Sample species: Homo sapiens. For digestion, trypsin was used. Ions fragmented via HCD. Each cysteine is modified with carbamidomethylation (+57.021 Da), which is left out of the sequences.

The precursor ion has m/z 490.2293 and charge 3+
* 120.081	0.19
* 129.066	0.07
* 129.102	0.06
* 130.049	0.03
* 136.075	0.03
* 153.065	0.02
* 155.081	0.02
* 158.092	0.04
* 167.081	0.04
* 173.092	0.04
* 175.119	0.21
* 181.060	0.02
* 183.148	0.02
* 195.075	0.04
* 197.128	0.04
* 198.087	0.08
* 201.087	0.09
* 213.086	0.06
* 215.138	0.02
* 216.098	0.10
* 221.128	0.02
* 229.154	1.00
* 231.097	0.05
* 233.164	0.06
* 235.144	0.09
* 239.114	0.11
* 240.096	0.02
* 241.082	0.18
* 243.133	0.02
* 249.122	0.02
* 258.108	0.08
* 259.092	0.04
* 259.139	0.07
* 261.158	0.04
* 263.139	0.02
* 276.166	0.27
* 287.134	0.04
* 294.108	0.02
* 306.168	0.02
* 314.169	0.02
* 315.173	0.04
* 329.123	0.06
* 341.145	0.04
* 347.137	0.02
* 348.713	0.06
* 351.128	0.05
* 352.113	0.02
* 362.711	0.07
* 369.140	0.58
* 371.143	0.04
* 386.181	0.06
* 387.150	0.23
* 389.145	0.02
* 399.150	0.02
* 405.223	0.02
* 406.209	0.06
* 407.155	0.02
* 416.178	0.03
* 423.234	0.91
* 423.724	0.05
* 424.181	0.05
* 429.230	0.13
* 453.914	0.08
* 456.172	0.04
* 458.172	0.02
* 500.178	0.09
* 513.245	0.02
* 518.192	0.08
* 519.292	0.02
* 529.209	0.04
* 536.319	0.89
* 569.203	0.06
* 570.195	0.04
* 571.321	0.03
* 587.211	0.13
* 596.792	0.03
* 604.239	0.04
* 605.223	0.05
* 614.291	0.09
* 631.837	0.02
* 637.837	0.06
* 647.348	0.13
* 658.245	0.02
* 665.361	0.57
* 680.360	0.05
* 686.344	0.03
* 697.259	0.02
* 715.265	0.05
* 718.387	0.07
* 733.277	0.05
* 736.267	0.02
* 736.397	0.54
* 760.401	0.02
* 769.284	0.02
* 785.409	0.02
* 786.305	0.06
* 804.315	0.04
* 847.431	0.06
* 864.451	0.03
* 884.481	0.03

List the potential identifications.
EEQMSQAQ[Deamidated]LFTR
Estimated confidence: 0.99

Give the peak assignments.
m/z 120.081: imm F
m/z 158.092: y1-NH3
m/z 173.092: int. AQ[Deamidated]-CO
m/z 175.119: y1
m/z 198.087: int. SQ-H2O
m/z 201.087: int. AQ[Deamidated]
m/z 215.138: int. Q[Deamidated]L-CO
m/z 216.098: int. SQ
m/z 221.128: int. FT-CO
m/z 231.097: a2
m/z 233.164: int. LF-CO
m/z 240.096: int. EQ-H2O
m/z 241.082: b2-H2O
m/z 243.133: int. Q[Deamidated]L
m/z 249.122: int. FT
m/z 258.108: int. EQ
m/z 259.092: b2
m/z 259.139: y2-NH3
m/z 261.158: int. LF
m/z 276.166: y2
m/z 287.134: int. SQA
m/z 314.169: int. AQ[Deamidated]L
m/z 347.137: int. QMS
m/z 369.140: b3-H2O
m/z 387.150: b3
m/z 405.223: y3-H2O
m/z 406.209: y3-NH3
m/z 416.178: int. SQAQ[Deamidated]
m/z 423.234: y3
m/z 423.724: y7-H2O++
m/z 500.178: b4-H2O
m/z 518.192: b4
m/z 519.292: y4-NH3
m/z 536.319: y4
m/z 587.211: b5-H2O
m/z 596.792: y10-H2O++
m/z 605.223: b5
m/z 647.348: y5-H2O
m/z 665.361: y5
m/z 715.265: b6-H2O
m/z 718.387: y6-H2O
m/z 733.277: b6
m/z 736.397: y6
m/z 786.305: b7-H2O
m/z 804.315: b7
m/z 847.431: y7-NH3
m/z 864.451: y7

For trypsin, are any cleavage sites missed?
No missed cleavages.

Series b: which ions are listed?
b2, b3, b4, b5, b6 and b7.